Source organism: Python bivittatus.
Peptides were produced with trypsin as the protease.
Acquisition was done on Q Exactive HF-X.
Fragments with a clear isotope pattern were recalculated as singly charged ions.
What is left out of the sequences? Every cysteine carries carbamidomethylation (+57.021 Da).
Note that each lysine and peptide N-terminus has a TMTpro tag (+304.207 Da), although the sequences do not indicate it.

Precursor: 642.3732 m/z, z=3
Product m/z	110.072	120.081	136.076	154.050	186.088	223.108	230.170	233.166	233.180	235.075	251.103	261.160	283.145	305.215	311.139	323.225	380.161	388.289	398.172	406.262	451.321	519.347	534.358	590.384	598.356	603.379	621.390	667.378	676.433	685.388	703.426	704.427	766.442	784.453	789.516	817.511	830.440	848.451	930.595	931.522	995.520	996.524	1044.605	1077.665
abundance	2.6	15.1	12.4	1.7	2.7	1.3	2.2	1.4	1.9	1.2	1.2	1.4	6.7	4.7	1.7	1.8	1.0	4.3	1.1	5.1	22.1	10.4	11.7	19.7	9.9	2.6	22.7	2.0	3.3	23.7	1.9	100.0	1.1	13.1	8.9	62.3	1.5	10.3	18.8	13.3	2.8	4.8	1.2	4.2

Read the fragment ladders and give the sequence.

The precursor m/z of 642.3732 at charge 3+ translates to a neutral mass of 1924.098 Da.

y series read C-terminus first; origin at water plus a proton (19.018):
y1 451.321: +432.303 = K(+304.21)
y2 598.356: +147.035 = M(+15.99)
y3 685.388: +87.032 = S
y4 848.451: +163.063 = Y
y5 995.520: +147.069 = F
From the last y ion to the intact peptide (MH+): 929.59 = an open gap

b series, read from the N-terminus, starting from a proton (1.007):
b1 406.262: +405.255 = T with the terminal +304.21
b2 519.347: +113.085 = L/I
b3 590.384: +71.037 = A
b4 704.427: +114.043 = N
b5 817.511: +113.084 = L/I
b6 930.595: +113.084 = L/I
b7 1077.665: +147.070 = F

We match the spectrum to TLANIIFYSM[Oxidation]K, calculated mass 1924.099 Da. The ladders do not distinguish L from I.

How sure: 0.99
Fragment annotation: 451.32 -> y1, 598.36 -> y2, 685.39 -> y3, 848.45 -> y4, 995.52 -> y5, 406.26 -> b1, 519.35 -> b2, 590.38 -> b3, 704.43 -> b4, 817.51 -> b5, 930.60 -> b6, 1077.67 -> b7, 534.36 -> y2-CH4SO, 621.39 -> y3-CH4SO, 667.38 -> y3-H2O, 784.45 -> y4-CH4SO, 830.44 -> y4-H2O, 931.52 -> y5-CH4SO, 1044.61 -> y6-CH4SO, 676.43 -> a4, 789.52 -> a5, 186.09 -> internal AN, 223.11 -> internal YS-CO, 233.17 -> internal IF-CO, 235.08 -> internal SM[Oxidation], 251.10 -> internal YS, 261.16 -> internal IF, 283.15 -> internal FY-CO, 311.14 -> internal FY, 380.16 -> internal FYS-H2O, 398.17 -> internal FYS, 120.08 -> imm F, 136.08 -> imm Y, 305.22 -> whole tag